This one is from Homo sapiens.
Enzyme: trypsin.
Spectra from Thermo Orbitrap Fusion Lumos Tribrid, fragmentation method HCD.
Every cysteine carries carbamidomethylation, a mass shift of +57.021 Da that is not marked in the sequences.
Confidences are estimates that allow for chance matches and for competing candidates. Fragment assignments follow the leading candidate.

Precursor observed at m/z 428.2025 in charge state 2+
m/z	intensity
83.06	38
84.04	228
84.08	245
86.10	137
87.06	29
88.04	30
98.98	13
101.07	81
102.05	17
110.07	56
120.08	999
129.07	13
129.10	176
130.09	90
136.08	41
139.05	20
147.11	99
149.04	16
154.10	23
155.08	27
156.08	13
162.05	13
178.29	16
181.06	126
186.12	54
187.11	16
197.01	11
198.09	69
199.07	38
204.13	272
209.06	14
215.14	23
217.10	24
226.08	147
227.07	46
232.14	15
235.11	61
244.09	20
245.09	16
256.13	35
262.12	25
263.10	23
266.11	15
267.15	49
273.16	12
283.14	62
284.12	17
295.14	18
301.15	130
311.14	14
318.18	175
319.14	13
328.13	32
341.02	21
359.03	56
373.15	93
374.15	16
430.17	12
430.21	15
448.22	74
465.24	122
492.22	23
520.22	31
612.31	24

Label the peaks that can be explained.
  147.11 y1
  204.13 y2
  318.18 y3
  465.24 y4
  612.31 y5
  244.09 b2
  129.10 y1-H2O
  130.09 y1-NH3
  186.12 y2-H2O
  187.11 y2-NH3
  301.15 y3-NH3
  448.22 y4-NH3
  226.08 b2-H2O
  227.07 b2-NH3
  373.15 b3-H2O
  520.22 b4-H2O
  101.07 a1
  235.11 int(DF-CO)
  262.12 int(FN)
  263.10 int(DF)
  267.15 int(FF-CO)
  295.14 int(FF)
  319.14 int(FNG)
  84.04 imm Q-NH3
  84.08 imm K-NH3
  87.06 imm N
  88.04 imm D
  120.08 imm F

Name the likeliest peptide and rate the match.
QDFFNGK (prob. 0.99)

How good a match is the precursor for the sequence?
Using the theoretical m/z of 428.2034, one obtains an error of -2.1 ppm.

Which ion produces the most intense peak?
You are looking at imm F at m/z 120.08, which corresponds to the immonium ion of phenylalanine.